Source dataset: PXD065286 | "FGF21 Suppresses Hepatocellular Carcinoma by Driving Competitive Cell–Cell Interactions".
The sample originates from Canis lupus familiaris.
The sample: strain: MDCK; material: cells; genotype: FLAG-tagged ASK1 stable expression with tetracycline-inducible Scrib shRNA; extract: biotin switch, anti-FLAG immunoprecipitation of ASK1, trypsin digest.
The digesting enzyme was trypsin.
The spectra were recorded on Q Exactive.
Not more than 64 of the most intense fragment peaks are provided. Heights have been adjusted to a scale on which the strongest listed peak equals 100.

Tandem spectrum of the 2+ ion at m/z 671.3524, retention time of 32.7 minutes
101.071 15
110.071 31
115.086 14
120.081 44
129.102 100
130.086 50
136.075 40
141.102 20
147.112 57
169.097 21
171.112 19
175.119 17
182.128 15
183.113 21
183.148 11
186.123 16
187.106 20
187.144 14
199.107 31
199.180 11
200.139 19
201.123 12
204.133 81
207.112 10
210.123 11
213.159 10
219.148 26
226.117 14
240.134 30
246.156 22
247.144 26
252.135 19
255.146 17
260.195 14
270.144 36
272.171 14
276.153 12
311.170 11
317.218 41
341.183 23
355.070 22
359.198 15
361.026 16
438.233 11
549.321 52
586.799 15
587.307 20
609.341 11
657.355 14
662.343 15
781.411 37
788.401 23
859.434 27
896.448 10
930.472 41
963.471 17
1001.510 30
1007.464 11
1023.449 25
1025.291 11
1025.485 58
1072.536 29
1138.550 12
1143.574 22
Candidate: TPAAAAAMNLASPR
Chance of being right: 99%
Calculated mass: 1340.6871 Da; Bond coverage: 10 of 13; Protein match: Serine/arginine repetitive matrix 2 (SRRM2, A0A8C0T621); Position in protein: 2248-2261; Precursor neutral mass: 1340.690 Da
Annotated peaks: a2 (171.112), y1 (175.119), b2 (199.107), internal PAA (240.134), b3-18 (252.135), y2-17 (255.146), b3 (270.144), y2 (272.171), internal PAAA (311.170), b4 (341.183), y3 (359.198), y6 (657.355), parent-18^2+ (662.343), y7 (788.401), y8 (859.434), y9 (930.472), y10 (1001.510), y11 (1072.536), y12 (1143.574)